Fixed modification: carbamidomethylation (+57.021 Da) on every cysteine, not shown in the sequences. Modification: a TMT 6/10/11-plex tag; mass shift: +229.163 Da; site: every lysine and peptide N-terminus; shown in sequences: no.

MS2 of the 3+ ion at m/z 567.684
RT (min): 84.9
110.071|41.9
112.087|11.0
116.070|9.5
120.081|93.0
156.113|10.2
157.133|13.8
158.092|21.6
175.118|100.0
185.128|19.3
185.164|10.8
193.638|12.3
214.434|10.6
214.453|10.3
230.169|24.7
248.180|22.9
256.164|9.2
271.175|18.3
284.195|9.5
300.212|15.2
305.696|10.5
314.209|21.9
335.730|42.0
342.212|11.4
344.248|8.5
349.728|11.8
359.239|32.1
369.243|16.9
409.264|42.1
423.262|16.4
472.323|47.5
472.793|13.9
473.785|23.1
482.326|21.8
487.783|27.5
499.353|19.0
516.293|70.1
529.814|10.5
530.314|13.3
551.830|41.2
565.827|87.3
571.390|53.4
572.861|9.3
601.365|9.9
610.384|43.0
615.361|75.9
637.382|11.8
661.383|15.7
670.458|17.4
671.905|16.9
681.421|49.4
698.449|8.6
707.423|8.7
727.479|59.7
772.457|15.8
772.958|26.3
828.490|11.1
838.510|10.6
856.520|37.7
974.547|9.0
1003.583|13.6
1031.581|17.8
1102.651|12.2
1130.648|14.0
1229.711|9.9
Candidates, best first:
1. RLQAFEGVVIAIR: near certain
Bond coverage: 12 of 12
Neutral mass: 1700.030 Da
Peak assignments: 175.12: y1+, 120.08: imm(F), 565.83: b8++, 615.36: b9++, 516.29: b7++, 727.48: y7+, 571.39: y5+, 681.42: b4-NH3+, 472.32: y4+, 610.38: b3-NH3+, 335.73: y6++, 856.52: y8+, 359.24: y3+, 487.78: b6++, 230.17: tag ion, 314.21: b3++, 482.33: b2-NH3+, 158.09: y1-NH3+, 185.13: int(IA), 499.35: b2+, 271.18: y2-NH3+, 1031.58: b7+, 670.46: y6+, 671.91: b10++, 423.26: b5++, 1130.65: b8+, 157.13: int(IA-CO), 1003.58: y9+, 193.64: b1++, 1102.65: a8+, 349.73: b4++, 342.21: y3-NH3+, 828.49: b5-NH3+, 112.09: imm(R-NH3), 838.51: y8-H2O+, 305.70: b3-NH3++, 1229.71: b9+, 284.20: int(VIA), 256.16: int(GVV), 707.42: b11++, 698.45: b4+

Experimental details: The peptides come from proteins digested with trypsin.